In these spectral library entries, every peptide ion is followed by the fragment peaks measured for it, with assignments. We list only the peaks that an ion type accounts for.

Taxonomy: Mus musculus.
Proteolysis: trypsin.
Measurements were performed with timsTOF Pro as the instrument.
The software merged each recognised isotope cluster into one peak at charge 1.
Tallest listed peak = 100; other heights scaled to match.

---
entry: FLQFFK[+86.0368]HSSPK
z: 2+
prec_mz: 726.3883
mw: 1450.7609
mz_values: [233.164, 331.198, 389.213, 536.289, 555.294, 596.317, 769.414, 916.486, 1006.551, 1034.550, 1063.550, 1121.572, 1174.594, 1451.769]
intensity_values: [1.9, 1.4, 3.9, 1.2, 2.5, 3.0, 2.2, 9.2, 1.0, 1.1, 6.6, 1.3, 13.0, 100.0]
annotation: ["a2", "y3", "b3", "b4", "y5", "y9^2", "y6", "y7", "a7", "b7", "y8", "b8", "y9-NH3", "p"]
Estimated confidence: high